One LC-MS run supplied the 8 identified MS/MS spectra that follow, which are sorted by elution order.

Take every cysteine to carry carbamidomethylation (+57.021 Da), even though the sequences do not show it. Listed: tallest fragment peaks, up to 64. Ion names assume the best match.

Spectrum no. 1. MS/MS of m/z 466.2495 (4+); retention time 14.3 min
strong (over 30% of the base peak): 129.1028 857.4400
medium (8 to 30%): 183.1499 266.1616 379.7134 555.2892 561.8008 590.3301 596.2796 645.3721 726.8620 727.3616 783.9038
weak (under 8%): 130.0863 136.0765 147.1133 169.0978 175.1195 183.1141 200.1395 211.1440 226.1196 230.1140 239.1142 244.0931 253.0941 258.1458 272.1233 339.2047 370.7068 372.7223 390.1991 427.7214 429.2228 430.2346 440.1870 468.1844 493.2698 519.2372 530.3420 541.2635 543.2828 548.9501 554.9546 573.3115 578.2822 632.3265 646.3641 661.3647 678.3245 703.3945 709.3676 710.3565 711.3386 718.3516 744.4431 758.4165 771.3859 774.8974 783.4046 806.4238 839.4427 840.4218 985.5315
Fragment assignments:
| m/z | ion |
|---|---|
| 147.1133 | y1 |
| 390.1991 | y3 |
| 519.2372 | y4 |
| 632.3265 | y5 |
| 857.4400 | y7 |
| 429.2228 | y7^2 |
| 985.5315 | y8 |
| 493.2698 | y8^2 |
| 561.8008 | y9^2 |
| 726.8620 | y12^2 |
| 783.4046 | y13^2 |
| 554.9546 | y14^3 |
| 200.1395 | b2 |
| 129.1028 | y1-H2O |
| 130.0863 | y1-NH3 |
| 258.1458 | y2-H2O |
| 718.3516 | y12-NH3^2 |
| 774.8974 | y13-NH3^2 |
| 183.1141 | b2-NH3 |
| 339.2047 | int(PQL) |
| 468.1844 | int(SQDH) |
| 541.2635 | int(PLSQD) |
| 678.3245 | int(PLSQDH) |
| 555.2892 | y14^3 M+1 |
| 727.3616 | y12^2 M+1 |
| 783.9038 | y13^2 M+1 |
Ranking:
1) AKPLSQDHKPQLENEK 0.99

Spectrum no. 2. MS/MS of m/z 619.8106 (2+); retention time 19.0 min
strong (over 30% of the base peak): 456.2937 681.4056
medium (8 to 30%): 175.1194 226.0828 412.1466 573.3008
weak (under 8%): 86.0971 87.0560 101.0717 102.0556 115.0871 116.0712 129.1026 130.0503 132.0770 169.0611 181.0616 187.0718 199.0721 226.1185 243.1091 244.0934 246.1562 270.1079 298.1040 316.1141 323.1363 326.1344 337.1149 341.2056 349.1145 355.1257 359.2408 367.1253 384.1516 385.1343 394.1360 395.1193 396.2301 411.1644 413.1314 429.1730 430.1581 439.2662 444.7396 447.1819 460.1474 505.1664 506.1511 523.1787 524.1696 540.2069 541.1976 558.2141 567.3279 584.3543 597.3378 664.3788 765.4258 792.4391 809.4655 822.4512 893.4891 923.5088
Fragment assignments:
| m/z | ion |
|---|---|
| 175.1194 | y1 |
| 246.1562 | y2 |
| 359.2408 | y3 |
| 456.2937 | y4 |
| 584.3543 | y5 |
| 681.4056 | y6 |
| 341.2056 | y6^2 |
| 809.4655 | y7 |
| 923.5088 | y8 |
| 187.0718 | b2 |
| 316.1141 | b3 |
| 430.1581 | b4 |
| 558.2141 | b5 |
| 439.2662 | y4-NH3 |
| 567.3279 | y5-NH3 |
| 664.3788 | y6-NH3 |
| 792.4391 | y7-NH3 |
| 169.0611 | b2-H2O |
| 298.1040 | b3-H2O |
| 412.1466 | b4-H2O |
| 413.1314 | b4-NH3 |
| 540.2069 | b5-H2O |
| 102.0556 | a1 |
| 226.0828 | int(EN-H2O) |
| 226.1185 | int(QP) |
| 243.1091 | int(NQ) |
| 244.0934 | int(EN) |
| 429.1730 | int(GENQ) |
| 86.0971 | imm L/I |
| 87.0560 | imm N |
| 101.0717 | imm Q |
Ranking:
1) EGENQPQPLAR 0.99

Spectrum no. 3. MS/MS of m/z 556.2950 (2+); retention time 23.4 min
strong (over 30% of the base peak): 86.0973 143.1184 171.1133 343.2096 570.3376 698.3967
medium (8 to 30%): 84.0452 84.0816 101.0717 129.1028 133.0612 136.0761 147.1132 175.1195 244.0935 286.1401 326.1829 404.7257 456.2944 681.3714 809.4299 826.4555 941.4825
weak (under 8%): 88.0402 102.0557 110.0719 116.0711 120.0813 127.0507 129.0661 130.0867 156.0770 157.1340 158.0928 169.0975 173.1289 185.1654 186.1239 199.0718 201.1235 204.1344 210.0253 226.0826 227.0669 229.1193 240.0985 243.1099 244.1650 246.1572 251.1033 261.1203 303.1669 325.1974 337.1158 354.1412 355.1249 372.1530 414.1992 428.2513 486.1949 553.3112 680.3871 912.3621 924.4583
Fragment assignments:
| m/z | ion |
|---|---|
| 175.1195 | y1 |
| 246.1572 | y2 |
| 343.2096 | y3 |
| 456.2944 | y4 |
| 570.3376 | y5 |
| 698.3967 | y6 |
| 826.4555 | y7 |
| 941.4825 | y8 |
| 171.1133 | b2 |
| 286.1401 | b3 |
| 414.1992 | b4 |
| 158.0928 | y1-NH3 |
| 325.1974 | y3-H2O |
| 326.1829 | y3-NH3 |
| 553.3112 | y5-NH3 |
| 681.3714 | y6-NH3 |
| 809.4299 | y7-NH3 |
| 924.4583 | y8-NH3 |
| 143.1184 | a2 |
| 169.0975 | int(PA) |
| 201.1235 | int(LD-CO) |
| 229.1193 | int(LD) |
| 243.1099 | int(QN) |
| 244.0935 | int(DQ) |
| 372.1530 | int(DQQ) |
| 486.1949 | int(DQQN) |
| 84.0452 | imm Q-NH3 |
| 86.0973 | imm L/I |
| 88.0402 | imm D |
| 101.0717 | imm Q |
Ranking:
1) GLDQQNLPAR 0.99

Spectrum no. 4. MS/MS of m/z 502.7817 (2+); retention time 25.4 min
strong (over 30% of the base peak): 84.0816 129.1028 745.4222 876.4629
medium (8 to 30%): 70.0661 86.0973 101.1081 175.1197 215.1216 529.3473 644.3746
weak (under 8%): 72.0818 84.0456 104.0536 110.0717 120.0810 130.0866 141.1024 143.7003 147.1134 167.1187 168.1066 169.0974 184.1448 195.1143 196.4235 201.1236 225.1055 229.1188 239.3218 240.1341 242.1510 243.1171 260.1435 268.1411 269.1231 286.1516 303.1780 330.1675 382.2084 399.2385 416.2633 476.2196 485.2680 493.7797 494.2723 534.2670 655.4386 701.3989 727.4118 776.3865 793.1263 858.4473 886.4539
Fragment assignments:
| m/z | ion |
|---|---|
| 175.1197 | y1 |
| 303.1780 | y2 |
| 416.2633 | y3 |
| 529.3473 | y4 |
| 644.3746 | y5 |
| 745.4222 | y6 |
| 876.4629 | y7 |
| 260.1435 | b2 |
| 476.2196 | b4 |
| 286.1516 | y2-NH3 |
| 399.2385 | y3-NH3 |
| 727.4118 | y6-H2O |
| 858.4473 | y7-H2O |
| 243.1171 | b2-NH3 |
| 101.1081 | a1 |
| 493.7797 | p-H2O^2 |
| 494.2723 | p-NH3^2 |
| 201.1236 | int(DI-CO) |
| 229.1188 | int(DI) |
| 242.1510 | int(IQ) |
| 330.1675 | int(TDI) |
| 84.0456 | imm Q-NH3 |
| 84.0816 | imm K-NH3 |
| 86.0973 | imm L/I |
| 104.0536 | imm M |
Ranking:
1) KMTDIIQR 0.99

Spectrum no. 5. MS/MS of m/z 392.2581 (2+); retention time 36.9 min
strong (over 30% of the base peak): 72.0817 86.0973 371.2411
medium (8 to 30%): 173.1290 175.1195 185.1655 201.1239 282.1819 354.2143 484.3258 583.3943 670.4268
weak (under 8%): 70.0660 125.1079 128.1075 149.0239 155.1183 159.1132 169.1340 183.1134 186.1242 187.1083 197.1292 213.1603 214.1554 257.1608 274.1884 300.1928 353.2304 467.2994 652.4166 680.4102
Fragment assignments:
| m/z | ion |
|---|---|
| 175.1195 | y1 |
| 274.1884 | y2 |
| 371.2411 | y3 |
| 484.3258 | y4 |
| 583.3943 | y5 |
| 670.4268 | y6 |
| 201.1239 | b2 |
| 300.1928 | b3 |
| 257.1608 | y2-NH3 |
| 353.2304 | y3-H2O |
| 354.2143 | y3-NH3 |
| 467.2994 | y4-NH3 |
| 652.4166 | y6-H2O |
| 183.1134 | b2-H2O |
| 282.1819 | b3-H2O |
| 173.1290 | a2 |
| 159.1132 | int(SV-CO) |
| 169.1340 | int(PV-CO) |
| 185.1655 | int(VI-CO) |
| 187.1083 | int(SV) |
| 197.1292 | int(PV) |
| 213.1603 | int(VI) |
| 70.0660 | imm P |
| 72.0817 | imm V |
| 86.0973 | imm L/I |
Ranking:
1) LSVIPVR 0.99

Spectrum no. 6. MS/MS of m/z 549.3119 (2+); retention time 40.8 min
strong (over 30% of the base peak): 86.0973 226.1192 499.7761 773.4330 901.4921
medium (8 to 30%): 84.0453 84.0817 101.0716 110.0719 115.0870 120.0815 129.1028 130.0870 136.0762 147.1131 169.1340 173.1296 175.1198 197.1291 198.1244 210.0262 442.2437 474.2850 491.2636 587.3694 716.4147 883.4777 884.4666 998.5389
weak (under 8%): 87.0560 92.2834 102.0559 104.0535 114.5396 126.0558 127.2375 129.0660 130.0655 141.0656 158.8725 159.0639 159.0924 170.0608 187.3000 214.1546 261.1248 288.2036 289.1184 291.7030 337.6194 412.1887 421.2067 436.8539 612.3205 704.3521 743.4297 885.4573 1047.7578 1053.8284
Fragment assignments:
| m/z | ion |
|---|---|
| 175.1198 | y1 |
| 288.2036 | y2 |
| 474.2850 | y3 |
| 587.3694 | y4 |
| 716.4147 | y5 |
| 773.4330 | y6 |
| 901.4921 | y7 |
| 998.5389 | y8 |
| 499.7761 | y8^2 |
| 197.1291 | b2 |
| 883.4777 | y7-H2O |
| 884.4666 | y7-NH3 |
| 442.2437 | y7-H2O^2 |
| 491.2636 | y8-NH3^2 |
| 169.1340 | a2 |
| 198.1244 | int(PQ-CO) |
| 226.1192 | int(PQ) |
| 84.0453 | imm E-H2O |
| 86.0973 | imm L/I |
| 101.0716 | imm Q |
| 102.0559 | imm E |
| 159.0924 | imm W |
Ranking:
1) VPQGEIWIR 0.90

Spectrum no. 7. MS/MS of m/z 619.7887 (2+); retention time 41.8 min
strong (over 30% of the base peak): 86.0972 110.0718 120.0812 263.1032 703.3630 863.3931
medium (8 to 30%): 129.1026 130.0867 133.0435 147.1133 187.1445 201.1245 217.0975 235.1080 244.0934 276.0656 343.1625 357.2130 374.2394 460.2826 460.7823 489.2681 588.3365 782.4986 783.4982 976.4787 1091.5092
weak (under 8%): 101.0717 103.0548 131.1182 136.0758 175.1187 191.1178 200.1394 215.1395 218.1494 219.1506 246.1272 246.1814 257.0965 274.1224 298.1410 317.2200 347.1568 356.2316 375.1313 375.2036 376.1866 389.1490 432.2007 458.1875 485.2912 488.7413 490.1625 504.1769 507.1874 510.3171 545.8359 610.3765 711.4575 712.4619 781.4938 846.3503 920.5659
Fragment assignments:
| m/z | ion |
|---|---|
| 147.1133 | y1 |
| 246.1814 | y2 |
| 374.2394 | y3 |
| 489.2681 | y4 |
| 588.3365 | y5 |
| 703.3630 | y6 |
| 863.3931 | y7 |
| 432.2007 | y7^2 |
| 976.4787 | y8 |
| 488.7413 | y8^2 |
| 1091.5092 | y9 |
| 263.1032 | b2 |
| 376.1866 | b3 |
| 129.1026 | y1-H2O |
| 130.0867 | y1-NH3 |
| 356.2316 | y3-H2O |
| 357.2130 | y3-NH3 |
| 235.1080 | a2 |
| 244.0934 | int(DQ) |
| 246.1272 | int(LC-CO) |
| 274.1224 | int(LC) |
| 276.0656 | int(CD) |
| 343.1625 | int(VDQ) |
| 375.1313 | int(CDV) |
| 389.1490 | int(DLC) |
| 458.1875 | int(DVDQ) |
| 490.1625 | int(CDVD) |
| 504.1769 | int(DLCD) |
| 86.0972 | imm L/I |
| 101.0717 | imm Q |
| 120.0812 | imm F |
| 133.0435 | imm C(cam) |
Ranking:
1) FDLCDVDQVK 0.99

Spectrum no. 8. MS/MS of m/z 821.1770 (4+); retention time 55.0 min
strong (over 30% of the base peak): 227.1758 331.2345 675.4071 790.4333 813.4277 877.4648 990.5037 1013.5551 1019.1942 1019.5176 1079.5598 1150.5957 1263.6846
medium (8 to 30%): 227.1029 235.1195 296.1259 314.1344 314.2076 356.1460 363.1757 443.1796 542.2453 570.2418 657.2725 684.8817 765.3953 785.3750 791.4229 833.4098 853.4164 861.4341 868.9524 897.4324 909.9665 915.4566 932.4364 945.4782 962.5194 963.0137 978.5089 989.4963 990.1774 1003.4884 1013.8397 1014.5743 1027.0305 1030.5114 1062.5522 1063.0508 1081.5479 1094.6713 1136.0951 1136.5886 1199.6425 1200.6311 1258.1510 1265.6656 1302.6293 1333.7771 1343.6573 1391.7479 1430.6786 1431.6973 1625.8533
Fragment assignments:
| m/z | ion |
|---|---|
| 331.2345 | y3 |
| 675.4071 | y7 |
| 790.4333 | y8 |
| 877.4648 | y9 |
| 978.5089 | y10 |
| 1079.5598 | y11 |
| 1150.5957 | y12 |
| 1263.6846 | y13 |
| 1391.7479 | y14 |
| 1625.8533 | y16 |
| 813.4277 | y16^2 |
| 962.5194 | y19^2 |
| 1027.0305 | y20^2 |
| 1062.5522 | y21^2 |
| 1136.0951 | y22^2 |
| 990.1774 | y28^3 |
| 1019.1942 | y29^3 |
| 227.1758 | b2 |
| 314.2076 | b3 |
| 868.9524 | b16-NH3^2 |
| 227.1029 | int(PE) |
| 235.1195 | int(PH) |
| 296.1259 | int(SPE-H2O) |
| 314.1344 | int(SPE) |
| 356.1460 | int(PEE) |
| 363.1757 | int(QPH) |
| 443.1796 | int(SPEE) |
| 570.2418 | int(PEEVD) |
| 963.0137 | y19^2 M+1 |
| 990.5037 | y28^3 M+1 |
| 1063.0508 | y21^2 M+1 |
| 1136.5886 | y22^2 M+1 |
Ranking:
1) LLSPEEVDKFAEGLQPHQLATTSDGSTVLAK 0.99

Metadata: Sample origin: Fusarium graminearum. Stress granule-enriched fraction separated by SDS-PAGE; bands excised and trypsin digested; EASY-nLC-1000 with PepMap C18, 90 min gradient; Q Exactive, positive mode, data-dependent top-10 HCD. Recorded for this sample: extract: stress granule-enriched fraction. For digestion, trypsin was used. Acquired on Q Exactive.